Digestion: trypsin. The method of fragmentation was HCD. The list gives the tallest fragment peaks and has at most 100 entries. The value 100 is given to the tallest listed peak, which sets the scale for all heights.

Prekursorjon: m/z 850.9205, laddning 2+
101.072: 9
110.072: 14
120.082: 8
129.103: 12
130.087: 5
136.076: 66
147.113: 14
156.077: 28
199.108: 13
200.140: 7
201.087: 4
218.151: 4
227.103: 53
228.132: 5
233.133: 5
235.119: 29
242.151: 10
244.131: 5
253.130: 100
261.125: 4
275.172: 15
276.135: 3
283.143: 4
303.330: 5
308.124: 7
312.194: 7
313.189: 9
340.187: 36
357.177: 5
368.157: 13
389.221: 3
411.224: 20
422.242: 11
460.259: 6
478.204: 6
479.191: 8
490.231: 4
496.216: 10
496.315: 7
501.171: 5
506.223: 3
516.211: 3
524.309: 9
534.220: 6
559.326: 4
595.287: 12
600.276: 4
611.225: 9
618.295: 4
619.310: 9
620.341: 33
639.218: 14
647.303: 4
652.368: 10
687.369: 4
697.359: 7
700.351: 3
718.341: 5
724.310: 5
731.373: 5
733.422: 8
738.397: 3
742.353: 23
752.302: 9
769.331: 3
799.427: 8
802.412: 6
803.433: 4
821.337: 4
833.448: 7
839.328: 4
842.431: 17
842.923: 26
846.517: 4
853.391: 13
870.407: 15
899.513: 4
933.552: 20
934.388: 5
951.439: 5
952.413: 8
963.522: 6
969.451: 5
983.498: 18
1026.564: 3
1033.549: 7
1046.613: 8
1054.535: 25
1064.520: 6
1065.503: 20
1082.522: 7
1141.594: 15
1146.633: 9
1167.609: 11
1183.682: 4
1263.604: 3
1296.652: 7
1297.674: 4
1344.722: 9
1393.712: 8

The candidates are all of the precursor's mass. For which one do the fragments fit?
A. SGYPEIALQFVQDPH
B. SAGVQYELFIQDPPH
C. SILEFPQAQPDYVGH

A: SGYPEIALQFVQDPH.

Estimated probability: 0.99
Fragment matches: 101.072 (immonium Q), 110.072 (immonium H), 120.082 (immonium F), 136.076 (immonium Y), 156.077 (y1), 235.119 (y2-H2O), 253.130 (y2), 308.124 (b3), 313.189 (int(ALQ)), 340.187 (int(PEI)), 368.157 (y3), 389.221 (int(LQF)), 411.224 (int(PEIA)), 460.259 (int(ALQF)), 478.204 (y4-H2O), 479.191 (y4-NH3), 490.231 (int(FVQD)), 496.216 (y4), 506.223 (a5), 516.211 (b5-H2O), 524.309 (int(PEIAL)), 534.220 (b5), 595.287 (y5), 619.310 (a6), 647.303 (b6), 652.368 (int(PEIALQ)), 697.359 (y12 2+), 718.341 (b7), 742.353 (y6), 853.391 (y7-NH3), 870.407 (y7), 983.498 (y8), 1054.535 (y9), 1167.609 (y10), 1296.652 (y11), 1393.712 (y12)